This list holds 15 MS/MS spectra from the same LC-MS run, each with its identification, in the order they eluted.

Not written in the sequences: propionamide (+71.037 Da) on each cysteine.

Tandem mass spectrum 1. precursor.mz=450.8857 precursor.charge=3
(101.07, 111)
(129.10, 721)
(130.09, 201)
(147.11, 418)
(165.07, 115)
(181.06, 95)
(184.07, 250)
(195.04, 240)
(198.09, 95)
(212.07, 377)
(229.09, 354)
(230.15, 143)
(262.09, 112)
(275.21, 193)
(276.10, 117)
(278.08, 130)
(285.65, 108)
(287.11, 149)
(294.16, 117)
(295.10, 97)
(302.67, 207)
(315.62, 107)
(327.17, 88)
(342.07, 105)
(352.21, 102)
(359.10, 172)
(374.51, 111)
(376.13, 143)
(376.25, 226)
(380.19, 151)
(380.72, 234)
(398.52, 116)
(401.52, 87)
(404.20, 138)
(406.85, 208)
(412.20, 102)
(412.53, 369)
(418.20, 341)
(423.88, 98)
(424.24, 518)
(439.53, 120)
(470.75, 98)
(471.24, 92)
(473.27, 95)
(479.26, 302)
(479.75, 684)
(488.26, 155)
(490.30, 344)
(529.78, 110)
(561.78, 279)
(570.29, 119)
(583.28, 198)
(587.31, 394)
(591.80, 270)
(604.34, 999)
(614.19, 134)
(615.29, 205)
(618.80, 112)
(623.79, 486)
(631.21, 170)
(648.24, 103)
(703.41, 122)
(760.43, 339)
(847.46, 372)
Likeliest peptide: NNM[Oxidation]QSGVNNTKK
Est. probability: 99%
Fragment ions: 101.07 is imm Q; 129.10 is y_1-H2O; 130.09 is y_1-NH3; 147.11 is y_1; 212.07 is b_2-NH3; 229.09 is b_2; 230.15 is internal TK; 262.09 is internal NM[Oxidation]; 275.21 is y_2; 276.10 is internal M[Oxidation]Q; 294.16 is y_5-NH3²⁺; 302.67 is y_5²⁺; 352.21 is y_6²⁺; 359.10 is b_3-NH3; 376.13 is b_3; 376.25 is y_3; 380.72 is y_7²⁺; 424.24 is y_8²⁺; 473.27 is y_4-NH3; 479.26 is y_9-H2O²⁺; 479.75 is y_9-NH3²⁺; 488.26 is y_9²⁺; 490.30 is y_4; 529.78 is y_10-CH4SO²⁺; 561.78 is y_10²⁺; 587.31 is y_5-NH3; 604.34 is y_5; 618.80 is y_11²⁺; 631.21 is b_6-NH3; 648.24 is b_6; 703.41 is y_6; 760.43 is y_7; 847.46 is y_8

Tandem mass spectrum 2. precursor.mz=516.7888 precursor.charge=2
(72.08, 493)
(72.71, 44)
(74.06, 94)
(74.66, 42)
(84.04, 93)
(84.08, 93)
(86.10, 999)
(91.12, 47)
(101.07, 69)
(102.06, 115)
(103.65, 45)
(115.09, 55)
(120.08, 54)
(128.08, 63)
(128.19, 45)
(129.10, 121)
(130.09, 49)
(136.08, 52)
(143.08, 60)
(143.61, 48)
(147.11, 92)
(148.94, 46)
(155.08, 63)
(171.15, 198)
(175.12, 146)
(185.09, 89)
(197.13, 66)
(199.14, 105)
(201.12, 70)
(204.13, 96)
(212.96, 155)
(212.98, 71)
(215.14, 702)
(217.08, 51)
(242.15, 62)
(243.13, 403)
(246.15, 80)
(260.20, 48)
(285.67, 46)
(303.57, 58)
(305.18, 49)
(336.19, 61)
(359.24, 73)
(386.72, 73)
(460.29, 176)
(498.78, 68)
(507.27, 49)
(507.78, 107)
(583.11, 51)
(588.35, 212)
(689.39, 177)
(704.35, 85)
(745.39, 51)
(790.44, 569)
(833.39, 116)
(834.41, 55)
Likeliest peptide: LETTQTLAR
Est. probability: 99%
Fragment ions: 74.06 is imm T; 84.04 is imm E-H2O; 86.10 is imm L/I; 101.07 is imm Q; 102.06 is imm E; 175.12 is y_1; 215.14 is a_2; 243.13 is b_2; 246.15 is y_2; 285.67 is y_5-H2O²⁺; 336.19 is y_6-H2O²⁺; 359.24 is y_3; 386.72 is y_7-H2O²⁺; 460.29 is y_4; 507.78 is precursor-H2O²⁺; 588.35 is y_5; 689.39 is y_6; 790.44 is y_7

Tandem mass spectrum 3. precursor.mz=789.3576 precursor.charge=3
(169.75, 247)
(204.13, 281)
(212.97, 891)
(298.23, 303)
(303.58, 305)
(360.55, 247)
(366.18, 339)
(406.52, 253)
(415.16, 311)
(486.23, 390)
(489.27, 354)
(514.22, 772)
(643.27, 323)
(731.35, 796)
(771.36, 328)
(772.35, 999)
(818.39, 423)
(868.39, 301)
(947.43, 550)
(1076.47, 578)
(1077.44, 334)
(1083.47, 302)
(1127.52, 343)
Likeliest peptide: LSTSQDAACKDVEESPETAEGK
Est. probability: 90%
Fragment ions: 204.13 is y_2; 366.18 is y_7²⁺; 731.35 is y_7; 818.39 is y_8; 947.43 is y_9; 1076.47 is y_10; 1083.47 is y_20²⁺

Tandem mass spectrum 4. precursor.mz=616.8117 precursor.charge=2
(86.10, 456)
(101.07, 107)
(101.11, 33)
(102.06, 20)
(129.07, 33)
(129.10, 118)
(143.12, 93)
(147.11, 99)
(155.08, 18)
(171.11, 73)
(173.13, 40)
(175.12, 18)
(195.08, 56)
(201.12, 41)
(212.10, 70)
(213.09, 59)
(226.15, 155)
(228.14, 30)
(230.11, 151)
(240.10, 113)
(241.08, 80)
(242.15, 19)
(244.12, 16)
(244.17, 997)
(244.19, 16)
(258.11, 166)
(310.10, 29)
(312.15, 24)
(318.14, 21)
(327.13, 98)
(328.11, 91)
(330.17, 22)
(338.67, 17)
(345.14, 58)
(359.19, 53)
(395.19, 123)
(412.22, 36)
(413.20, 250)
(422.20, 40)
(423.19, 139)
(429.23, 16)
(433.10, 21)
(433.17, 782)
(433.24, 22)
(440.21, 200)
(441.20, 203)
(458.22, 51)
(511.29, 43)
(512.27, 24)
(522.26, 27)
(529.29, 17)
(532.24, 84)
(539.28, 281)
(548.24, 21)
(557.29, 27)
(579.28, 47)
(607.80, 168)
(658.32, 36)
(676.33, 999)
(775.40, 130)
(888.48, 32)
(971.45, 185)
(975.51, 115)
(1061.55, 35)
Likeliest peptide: QESLVPGYDPK
Est. probability: 99%
Fragment ions: 86.10 is imm L/I; 101.07 is a_1; 101.11 is imm K; 102.06 is imm E; 129.10 is y_1-H2O; 147.11 is y_1; 155.08 is internal PG; 173.13 is internal SL-CO; 201.12 is internal SL; 213.09 is internal DP; 226.15 is y_2-H2O; 230.11 is a_2; 240.10 is b_2-H2O; 241.08 is b_2-NH3; 244.17 is y_2; 258.11 is b_2; 312.15 is internal ESL-H2O; 318.14 is internal PGY; 327.13 is b_3-H2O; 328.11 is b_3-NH3; 330.17 is internal ESL; 338.67 is y_6²⁺; 345.14 is b_3; 359.19 is y_3; 433.17 is internal PGYD; 440.21 is b_4-H2O; 441.20 is b_4-NH3; 458.22 is b_4; 522.26 is y_4; 529.29 is a_5; 539.28 is b_5-H2O; 557.29 is b_5; 579.28 is y_5; 607.80 is precursor-H2O²⁺; 658.32 is y_6-H2O; 676.33 is y_6; 775.40 is y_7; 888.48 is y_8; 971.45 is b_9-H2O; 975.51 is y_9

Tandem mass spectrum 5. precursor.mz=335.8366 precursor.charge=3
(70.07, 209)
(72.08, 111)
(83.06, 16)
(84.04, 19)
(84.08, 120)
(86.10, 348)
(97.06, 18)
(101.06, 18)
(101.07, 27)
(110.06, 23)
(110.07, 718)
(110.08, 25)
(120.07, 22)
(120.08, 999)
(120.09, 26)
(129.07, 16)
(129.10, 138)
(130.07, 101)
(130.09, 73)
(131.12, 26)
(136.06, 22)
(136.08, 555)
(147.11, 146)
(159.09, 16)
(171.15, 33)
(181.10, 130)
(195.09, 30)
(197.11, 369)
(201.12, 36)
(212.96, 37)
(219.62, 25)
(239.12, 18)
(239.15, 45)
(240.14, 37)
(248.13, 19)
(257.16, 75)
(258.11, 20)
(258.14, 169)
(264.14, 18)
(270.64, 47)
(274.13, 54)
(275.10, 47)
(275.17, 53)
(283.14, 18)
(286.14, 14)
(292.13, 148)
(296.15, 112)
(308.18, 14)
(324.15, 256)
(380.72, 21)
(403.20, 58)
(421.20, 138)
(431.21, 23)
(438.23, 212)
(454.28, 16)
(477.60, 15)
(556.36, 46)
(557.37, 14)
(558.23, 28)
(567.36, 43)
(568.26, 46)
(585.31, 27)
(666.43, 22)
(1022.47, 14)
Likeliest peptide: HWPFYQK
Est. probability: 99%
Fragment ions: 70.07 is imm P; 84.04 is imm Q-NH3; 84.08 is imm K-NH3; 101.07 is imm Q; 110.07 is imm H; 120.08 is imm F; 129.10 is y_1-H2O; 130.09 is y_1-NH3; 136.08 is imm Y; 147.11 is y_1; 159.09 is imm W; 219.62 is y_3²⁺; 257.16 is y_2-H2O; 258.14 is y_2-NH3; 264.14 is internal YQ-CO; 275.17 is y_2; 292.13 is internal YQ; 296.15 is a_2; 324.15 is b_2; 421.20 is b_3; 431.21 is internal WPF; 438.23 is y_3; 568.26 is b_4; 585.31 is y_4

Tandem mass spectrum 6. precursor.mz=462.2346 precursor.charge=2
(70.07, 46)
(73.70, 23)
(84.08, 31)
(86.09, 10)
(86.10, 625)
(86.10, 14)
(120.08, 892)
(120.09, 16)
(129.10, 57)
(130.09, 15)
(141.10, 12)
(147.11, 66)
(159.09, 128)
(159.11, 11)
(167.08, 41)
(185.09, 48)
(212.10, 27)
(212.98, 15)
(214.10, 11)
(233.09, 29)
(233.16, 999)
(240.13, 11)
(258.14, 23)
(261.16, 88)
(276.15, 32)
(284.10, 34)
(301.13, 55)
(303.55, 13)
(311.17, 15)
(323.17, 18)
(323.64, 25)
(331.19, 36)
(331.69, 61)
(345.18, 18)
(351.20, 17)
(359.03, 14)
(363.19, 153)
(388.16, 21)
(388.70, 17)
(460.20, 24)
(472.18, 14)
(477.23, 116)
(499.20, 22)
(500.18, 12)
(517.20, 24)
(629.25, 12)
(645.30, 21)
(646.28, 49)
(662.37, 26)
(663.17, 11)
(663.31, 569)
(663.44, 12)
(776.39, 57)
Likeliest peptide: FIWNSEK
Est. probability: 99%
Fragment ions: 84.08 is imm K-NH3; 86.10 is imm L/I; 120.08 is imm F; 129.10 is y_1-H2O; 130.09 is y_1-NH3; 147.11 is y_1; 159.09 is imm W; 233.16 is a_2; 258.14 is y_2-H2O; 261.16 is b_2; 276.15 is y_2; 301.13 is internal WN; 323.64 is y_5-NH3²⁺; 345.18 is y_3-H2O; 363.19 is y_3; 388.16 is internal WNS; 388.70 is y_6²⁺; 460.20 is y_4-NH3; 477.23 is y_4; 517.20 is internal WNSE; 645.30 is y_5-H2O; 646.28 is y_5-NH3; 663.31 is y_5; 776.39 is y_6

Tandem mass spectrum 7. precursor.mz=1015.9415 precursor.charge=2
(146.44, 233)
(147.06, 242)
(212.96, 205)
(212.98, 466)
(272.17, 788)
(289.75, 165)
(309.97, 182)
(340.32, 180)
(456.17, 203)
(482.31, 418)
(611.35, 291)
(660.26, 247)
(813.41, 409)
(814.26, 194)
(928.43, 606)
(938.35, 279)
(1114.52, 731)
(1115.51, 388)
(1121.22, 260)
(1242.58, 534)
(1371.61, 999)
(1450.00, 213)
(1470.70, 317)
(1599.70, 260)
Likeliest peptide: AADCEVEQWDSDEPIPR
Est. probability: 99%
Fragment ions: 272.17 is y_2; 482.31 is y_4; 611.35 is y_5; 660.26 is b_6; 813.41 is y_7; 928.43 is y_8; 1114.52 is y_9; 1242.58 is y_10; 1371.61 is y_11; 1470.70 is y_12

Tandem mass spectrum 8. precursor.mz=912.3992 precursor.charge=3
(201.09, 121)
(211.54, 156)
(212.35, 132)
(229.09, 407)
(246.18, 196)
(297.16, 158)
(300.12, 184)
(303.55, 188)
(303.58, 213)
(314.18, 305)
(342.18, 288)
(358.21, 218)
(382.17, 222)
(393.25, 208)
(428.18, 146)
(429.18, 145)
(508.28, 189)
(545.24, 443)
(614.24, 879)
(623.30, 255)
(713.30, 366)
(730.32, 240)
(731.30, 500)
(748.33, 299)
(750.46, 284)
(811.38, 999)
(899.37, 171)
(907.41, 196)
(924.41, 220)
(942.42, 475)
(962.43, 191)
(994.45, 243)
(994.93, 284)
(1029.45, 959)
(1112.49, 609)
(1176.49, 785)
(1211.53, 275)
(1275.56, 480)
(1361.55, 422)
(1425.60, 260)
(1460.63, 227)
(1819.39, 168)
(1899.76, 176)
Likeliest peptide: GGNIGYGEPSDQADVVM[Oxidation]SMSTDDFVK
Est. probability: 99%
Fragment ions: 229.09 is b_3; 246.18 is y_2; 300.12 is internal PSD; 314.18 is a_4; 342.18 is b_4; 382.17 is b_5-NH3; 393.25 is y_3; 428.18 is internal PSDQ; 508.28 is y_4; 545.24 is b_6-NH3; 614.24 is internal PSDQAD; 623.30 is y_5; 730.32 is b_8-H2O; 731.30 is b_8-NH3; 748.33 is b_8; 811.38 is y_7; 924.41 is y_8-H2O; 942.42 is y_8; 962.43 is y_18-CH4SO²⁺; 994.45 is y_18²⁺; 1029.45 is y_9; 1112.49 is y_10-CH4SO; 1176.49 is y_10; 1275.56 is y_11; 1361.55 is b_14; 1460.63 is b_15

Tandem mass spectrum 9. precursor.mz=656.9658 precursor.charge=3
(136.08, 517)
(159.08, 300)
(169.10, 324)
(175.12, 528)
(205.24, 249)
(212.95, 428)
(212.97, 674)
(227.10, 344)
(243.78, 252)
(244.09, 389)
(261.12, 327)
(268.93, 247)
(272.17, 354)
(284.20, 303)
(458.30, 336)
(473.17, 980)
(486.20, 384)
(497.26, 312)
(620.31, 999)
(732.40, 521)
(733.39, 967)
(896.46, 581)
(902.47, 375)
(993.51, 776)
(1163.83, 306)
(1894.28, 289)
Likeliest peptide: ECSIPEMDPYLNAYPR
Est. probability: 90%
Fragment ions: 136.08 is imm Y; 175.12 is y_1; 227.10 is internal PE; 261.12 is internal PY; 272.17 is y_2; 473.17 is internal PEMD; 486.20 is b_4-H2O; 497.26 is y_8²⁺; 620.31 is y_5; 733.39 is y_6; 896.46 is y_7; 993.51 is y_8

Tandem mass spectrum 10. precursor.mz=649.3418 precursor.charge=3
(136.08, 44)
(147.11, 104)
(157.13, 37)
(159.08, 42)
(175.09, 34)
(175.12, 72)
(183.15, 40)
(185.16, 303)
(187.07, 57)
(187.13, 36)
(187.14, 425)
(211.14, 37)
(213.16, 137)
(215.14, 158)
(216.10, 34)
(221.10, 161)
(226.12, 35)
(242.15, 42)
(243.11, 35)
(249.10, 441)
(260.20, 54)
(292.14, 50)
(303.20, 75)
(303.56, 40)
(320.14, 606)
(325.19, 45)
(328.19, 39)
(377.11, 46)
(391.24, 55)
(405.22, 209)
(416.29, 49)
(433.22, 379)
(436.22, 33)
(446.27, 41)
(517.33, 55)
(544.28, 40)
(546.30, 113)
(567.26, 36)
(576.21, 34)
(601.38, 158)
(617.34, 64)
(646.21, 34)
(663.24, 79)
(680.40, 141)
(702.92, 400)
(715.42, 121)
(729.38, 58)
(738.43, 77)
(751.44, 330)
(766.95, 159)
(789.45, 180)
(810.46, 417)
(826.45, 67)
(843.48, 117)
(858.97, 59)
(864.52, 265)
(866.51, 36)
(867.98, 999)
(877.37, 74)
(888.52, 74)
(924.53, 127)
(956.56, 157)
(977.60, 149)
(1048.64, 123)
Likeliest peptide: TISAQNM[Oxidation]DILQNPLMIK
Est. probability: 99%
Fragment ions: 147.11 is y_1; 187.14 is a_2; 215.14 is b_2; 260.20 is y_2; 391.24 is y_3; 601.38 is y_5; 715.42 is y_6; 826.45 is y_7-NH3; 843.48 is y_7; 877.37 is b_8; 956.56 is y_8

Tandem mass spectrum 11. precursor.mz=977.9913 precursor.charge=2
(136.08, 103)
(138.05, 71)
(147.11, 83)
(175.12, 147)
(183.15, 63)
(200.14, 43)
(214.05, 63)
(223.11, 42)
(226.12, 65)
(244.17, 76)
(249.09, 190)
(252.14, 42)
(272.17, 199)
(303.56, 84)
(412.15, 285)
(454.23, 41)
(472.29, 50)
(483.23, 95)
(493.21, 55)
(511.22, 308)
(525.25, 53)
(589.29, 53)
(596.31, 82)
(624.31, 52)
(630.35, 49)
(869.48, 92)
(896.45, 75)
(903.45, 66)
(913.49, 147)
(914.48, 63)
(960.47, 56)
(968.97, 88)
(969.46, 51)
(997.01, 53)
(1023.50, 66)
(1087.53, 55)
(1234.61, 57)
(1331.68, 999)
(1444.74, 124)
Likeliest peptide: TM[Oxidation]YVIPFSMGPVGSPLSR
Est. probability: 90%
Fragment ions: 136.08 is imm Y; 175.12 is y_1; 249.09 is b_2; 412.15 is b_3; 472.29 is y_4; 483.23 is a_4; 493.21 is b_4-H2O; 511.22 is b_4; 596.31 is a_5; 624.31 is b_5; 869.48 is y_9; 968.97 is precursor-H2O²⁺; 1234.61 is y_12; 1331.68 is y_13; 1444.74 is y_14

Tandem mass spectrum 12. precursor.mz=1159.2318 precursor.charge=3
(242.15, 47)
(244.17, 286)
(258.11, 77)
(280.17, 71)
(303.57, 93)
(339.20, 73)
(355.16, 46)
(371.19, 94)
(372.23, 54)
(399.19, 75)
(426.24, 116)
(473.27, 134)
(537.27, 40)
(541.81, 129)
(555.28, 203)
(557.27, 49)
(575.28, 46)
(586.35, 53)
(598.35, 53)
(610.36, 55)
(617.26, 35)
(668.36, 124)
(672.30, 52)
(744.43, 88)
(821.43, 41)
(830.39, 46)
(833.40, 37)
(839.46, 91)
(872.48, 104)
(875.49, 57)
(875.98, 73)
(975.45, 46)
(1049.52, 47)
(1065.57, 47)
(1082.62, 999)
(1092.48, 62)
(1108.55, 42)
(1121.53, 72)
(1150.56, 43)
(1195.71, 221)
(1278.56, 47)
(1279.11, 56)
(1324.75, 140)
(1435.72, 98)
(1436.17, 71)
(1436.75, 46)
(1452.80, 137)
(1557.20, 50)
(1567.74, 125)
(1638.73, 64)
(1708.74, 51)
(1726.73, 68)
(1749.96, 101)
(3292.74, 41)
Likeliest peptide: GFSPSVDWDTVDFDSAPSIQELPIQSAITQPK
Est. probability: 90%
Fragment ions: 242.15 is internal IQ; 244.17 is y_2; 258.11 is internal QE; 339.20 is internal PIQ; 371.19 is internal IQE; 372.23 is y_3; 399.19 is internal PSVD; 426.24 is internal PSIQ; 473.27 is y_4; 541.81 is y_10²⁺; 555.28 is internal PSIQE; 557.27 is b_6-H2O; 575.28 is b_6; 586.35 is y_5; 598.35 is y_11²⁺; 610.36 is internal PIQSAI; 668.36 is internal PSIQEL; 672.30 is b_7-H2O; 744.43 is y_7; 872.48 is y_8; 875.49 is y_16²⁺; 1082.62 is y_10; 1092.48 is b_10; 1195.71 is y_11; 1324.75 is y_12; 1452.80 is y_13; 1708.74 is b_16-H2O; 1726.73 is b_16; 1749.96 is y_16

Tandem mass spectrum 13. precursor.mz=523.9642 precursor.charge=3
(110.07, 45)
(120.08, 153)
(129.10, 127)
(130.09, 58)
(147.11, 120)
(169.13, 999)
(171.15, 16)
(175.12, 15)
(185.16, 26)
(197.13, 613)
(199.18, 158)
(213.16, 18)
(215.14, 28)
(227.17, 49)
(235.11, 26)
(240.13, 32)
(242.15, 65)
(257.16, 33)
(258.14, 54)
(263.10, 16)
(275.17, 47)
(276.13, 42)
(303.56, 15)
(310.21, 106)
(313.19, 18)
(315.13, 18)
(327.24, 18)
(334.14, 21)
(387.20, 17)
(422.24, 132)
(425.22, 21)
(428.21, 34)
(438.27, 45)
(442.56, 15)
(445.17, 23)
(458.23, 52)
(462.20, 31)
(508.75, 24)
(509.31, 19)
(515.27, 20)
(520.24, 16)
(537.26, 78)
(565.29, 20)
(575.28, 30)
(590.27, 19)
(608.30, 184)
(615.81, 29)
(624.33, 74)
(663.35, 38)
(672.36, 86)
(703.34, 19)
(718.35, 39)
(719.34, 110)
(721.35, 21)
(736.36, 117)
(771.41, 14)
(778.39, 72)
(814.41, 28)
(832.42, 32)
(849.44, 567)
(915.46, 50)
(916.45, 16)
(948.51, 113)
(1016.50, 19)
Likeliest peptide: LILTLTHGTAVCTR
Est. probability: 90%
Fragment ions: 110.07 is imm H; 175.12 is y_1; 199.18 is a_2; 227.17 is b_2; 458.23 is y_8²⁺; 508.75 is y_9²⁺; 565.29 is y_10²⁺; 615.81 is y_11²⁺; 663.35 is y_12-H2O²⁺; 672.36 is y_12²⁺; 703.34 is y_6-H2O; 721.35 is y_6; 778.39 is y_7; 915.46 is y_8; 1016.50 is y_9

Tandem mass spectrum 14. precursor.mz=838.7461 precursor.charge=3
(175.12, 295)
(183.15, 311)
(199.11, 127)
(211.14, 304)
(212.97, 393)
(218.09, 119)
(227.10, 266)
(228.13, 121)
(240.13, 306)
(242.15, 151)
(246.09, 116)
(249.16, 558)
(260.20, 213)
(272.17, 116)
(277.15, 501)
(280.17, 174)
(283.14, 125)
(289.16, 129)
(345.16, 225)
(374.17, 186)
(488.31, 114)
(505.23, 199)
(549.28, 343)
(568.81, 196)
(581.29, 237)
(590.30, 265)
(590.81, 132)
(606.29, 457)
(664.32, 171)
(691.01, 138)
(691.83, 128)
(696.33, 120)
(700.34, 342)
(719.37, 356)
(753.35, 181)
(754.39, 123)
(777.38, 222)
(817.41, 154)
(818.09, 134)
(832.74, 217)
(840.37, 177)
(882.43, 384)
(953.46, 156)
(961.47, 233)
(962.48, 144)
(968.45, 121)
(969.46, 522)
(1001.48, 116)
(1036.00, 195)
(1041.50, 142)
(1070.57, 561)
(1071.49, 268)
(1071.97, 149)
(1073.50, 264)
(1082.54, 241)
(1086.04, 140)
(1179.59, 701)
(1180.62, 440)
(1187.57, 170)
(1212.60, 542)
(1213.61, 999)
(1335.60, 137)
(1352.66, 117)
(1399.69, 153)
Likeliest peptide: ACVVHGSDLKDM[Oxidation]TPEQLDDILK
Est. probability: 90%
Fragment ions: 218.09 is a_2; 246.09 is b_2; 260.20 is y_2; 345.16 is b_3; 488.31 is y_4; 581.29 is b_5; 817.41 is precursor-CH4SO³⁺; 832.74 is precursor-H2O³⁺; 840.37 is b_8; 953.46 is b_9; 1036.00 is y_18²⁺; 1070.57 is y_9; 1071.49 is b_19²⁺; 1213.61 is y_21-NH3²⁺
Likely also present: YILSDNSPAPEFPLSYLTSENR (3+), giving 175.12 is y_1; 277.15 is b_2; 289.16 is y_2; 505.23 is y_4; 606.29 is y_5; 719.37 is y_6; 882.43 is y_7; 961.47 is b_9; 969.46 is y_8; 1082.54 is y_9

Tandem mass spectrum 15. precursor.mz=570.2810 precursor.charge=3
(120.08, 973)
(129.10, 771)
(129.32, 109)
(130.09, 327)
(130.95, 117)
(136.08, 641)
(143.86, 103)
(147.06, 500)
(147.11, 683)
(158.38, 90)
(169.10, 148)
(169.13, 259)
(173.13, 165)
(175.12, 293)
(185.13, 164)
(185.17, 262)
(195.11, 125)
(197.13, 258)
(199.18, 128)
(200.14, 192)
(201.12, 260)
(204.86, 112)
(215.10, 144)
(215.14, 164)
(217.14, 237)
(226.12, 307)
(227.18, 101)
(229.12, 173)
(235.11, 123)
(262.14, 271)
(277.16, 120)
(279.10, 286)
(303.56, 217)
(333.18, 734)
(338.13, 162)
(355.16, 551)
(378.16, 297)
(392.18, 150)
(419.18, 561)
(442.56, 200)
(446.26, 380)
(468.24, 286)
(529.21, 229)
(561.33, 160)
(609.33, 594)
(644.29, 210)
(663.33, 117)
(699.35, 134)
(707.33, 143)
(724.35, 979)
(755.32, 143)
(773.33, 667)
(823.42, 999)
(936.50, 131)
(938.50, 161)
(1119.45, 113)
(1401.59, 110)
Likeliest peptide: LMCPQEIVDYIADK
Est. probability: 99%
Fragment ions: 129.10 is y_1-H2O; 130.09 is y_1-NH3; 136.08 is imm Y; 147.11 is y_1; 185.13 is internal IA; 215.10 is internal VD; 217.14 is a_2; 226.12 is internal PQ; 262.14 is y_2; 277.16 is internal YI; 279.10 is internal DY; 333.18 is y_3; 355.16 is internal PQE; 378.16 is internal VDY; 392.18 is internal DYI; 419.18 is b_3; 446.26 is y_4; 468.24 is internal PQEI; 529.21 is internal CPQE; 609.33 is y_5; 644.29 is b_5; 707.33 is y_6-NH3; 724.35 is y_6; 755.32 is b_6-H2O; 773.33 is b_6; 823.42 is y_7; 936.50 is y_8

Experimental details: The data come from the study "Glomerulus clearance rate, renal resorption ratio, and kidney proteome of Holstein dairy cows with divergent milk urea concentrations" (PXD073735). This sample is of Bos taurus origin. Sample conditions: strain: German Holstein; material: kidney cortex and medulla; medium: total mixed ration, 15% crude protein. Digest: trypsin. Recorded on Q Exactive HF.